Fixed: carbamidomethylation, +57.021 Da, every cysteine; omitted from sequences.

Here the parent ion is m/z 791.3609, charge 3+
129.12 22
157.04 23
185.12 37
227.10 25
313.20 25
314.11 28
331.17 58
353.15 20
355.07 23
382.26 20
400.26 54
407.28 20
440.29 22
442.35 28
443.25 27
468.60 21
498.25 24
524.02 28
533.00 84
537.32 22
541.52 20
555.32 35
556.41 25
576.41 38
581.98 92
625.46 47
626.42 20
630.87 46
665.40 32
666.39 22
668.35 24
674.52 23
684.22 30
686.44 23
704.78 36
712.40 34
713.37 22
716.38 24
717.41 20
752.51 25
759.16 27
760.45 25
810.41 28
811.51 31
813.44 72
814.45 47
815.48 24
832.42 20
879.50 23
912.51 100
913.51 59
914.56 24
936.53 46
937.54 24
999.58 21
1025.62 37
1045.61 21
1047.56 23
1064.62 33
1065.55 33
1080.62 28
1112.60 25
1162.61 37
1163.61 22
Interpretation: SPEKIEEVLSPEGS(ph)PSKS(ph)PSK (fairly high)
Formula: C95H160N24O42P2
Calculated monoisotopic mass: 2371.0597 Da
Error: +0.5 ppm
Bond coverage: 11 of 20
Protein match: Gamma-adducin (ADD3, Q9UEY8)
Residues: 664-684
Species: Homo sapiens
Peak identities:
y(1)-H2O 129.12
b(2) 185.12
y(3)-H2O 313.20
y(3) 331.17
y(4)-H3PO4 400.26
b(7)²⁺ 407.28
y(8)-H3PO4²⁺ 440.29
b(4) 442.35
y(4) 498.25
b(5)-H2O 537.32
b(5) 555.32
y(11)-H3PO4²⁺ or y(10)²⁺ 581.98
y(12)-H3PO4²⁺ 625.46
y(11)²⁺ 630.87
y(12)²⁺ 674.52
y(7)-H3PO4 712.40
y(6) 713.37
precursor-H3PO4³⁺ 759.16
y(7) 810.41
b(7) 813.44
b(7) 13C 814.45
y(8)-H3PO4 879.50
b(8) 912.51
b(8) 13C 913.51
y(9)-H3PO4 936.53
y(9)-H3PO4 13C 937.54
b(9) 1025.62
y(19)-H3PO4²⁺ 1045.61
b(20)-H3PO4²⁺ 1064.62
b(10) 1112.60

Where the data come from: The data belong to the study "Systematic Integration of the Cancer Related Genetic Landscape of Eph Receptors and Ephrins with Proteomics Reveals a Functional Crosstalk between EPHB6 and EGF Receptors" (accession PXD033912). Source species: Homo sapiens. Conditions of this sample: strain: HEK293 Flp-In T-REx; material: cells; extract: streptavidin pulldown (BioID). Acquisition instrument: Orbitrap Fusion. Fragment masses are of low resolution, good to about 0.5 m/z.